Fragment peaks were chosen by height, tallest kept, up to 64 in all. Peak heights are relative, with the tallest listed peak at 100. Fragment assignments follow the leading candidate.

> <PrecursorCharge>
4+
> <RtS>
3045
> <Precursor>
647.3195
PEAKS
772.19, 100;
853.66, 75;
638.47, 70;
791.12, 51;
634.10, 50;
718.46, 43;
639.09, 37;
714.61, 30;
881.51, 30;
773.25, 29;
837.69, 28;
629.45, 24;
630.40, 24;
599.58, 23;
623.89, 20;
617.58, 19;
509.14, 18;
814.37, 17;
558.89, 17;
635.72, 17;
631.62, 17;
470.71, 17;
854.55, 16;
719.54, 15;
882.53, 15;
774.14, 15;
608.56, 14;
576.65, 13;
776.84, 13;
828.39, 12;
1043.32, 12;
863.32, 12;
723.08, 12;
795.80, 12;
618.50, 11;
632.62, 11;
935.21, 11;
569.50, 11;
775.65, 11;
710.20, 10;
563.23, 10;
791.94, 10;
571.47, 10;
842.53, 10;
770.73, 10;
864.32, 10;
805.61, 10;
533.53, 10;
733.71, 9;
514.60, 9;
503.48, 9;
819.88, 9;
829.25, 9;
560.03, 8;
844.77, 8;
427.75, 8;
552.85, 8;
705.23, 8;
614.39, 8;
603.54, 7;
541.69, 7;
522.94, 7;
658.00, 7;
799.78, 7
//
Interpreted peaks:
617.58	y5
718.46	y6
881.51	y7
522.94	y8(2+)
599.58	b11(2+)
714.61	b13(2+)
772.19	b14(2+)
853.66	b15(2+)
935.21	b16(2+)
1043.32	b18(2+)
638.47	b6-NH3
719.54	y6 iso1
882.53	y7 iso1
Matches:
1) RATTKPDDLAQTEDYYTDLELK (99%)
Modifications: none; Calculated monoisotopic mass: 2585.2497 Da; Error: -0.3 ppm; Bonds covered: 7 of 21; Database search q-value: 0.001; Observed mass: 2585.249 Da; Order taken from the database: R1-Q11, T12-E13, L19-K22

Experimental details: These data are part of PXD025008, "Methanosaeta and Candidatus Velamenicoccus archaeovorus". The sample: run type: fraction series; organism: Methanosaeta and Candidatus Velamenicoccus archaeovorus (enrichment culture); material: cells; medium: methanogenic medium with limonene as carbon source; extract: 10 000 S pellet (10kS cells); fraction: gel slice 01. The peptides come from proteins digested with trypsin. Which instrument and fragmentation? LTQ Orbitrap Velos and CID. MS2 resolution: low (0.5 m/z tolerance).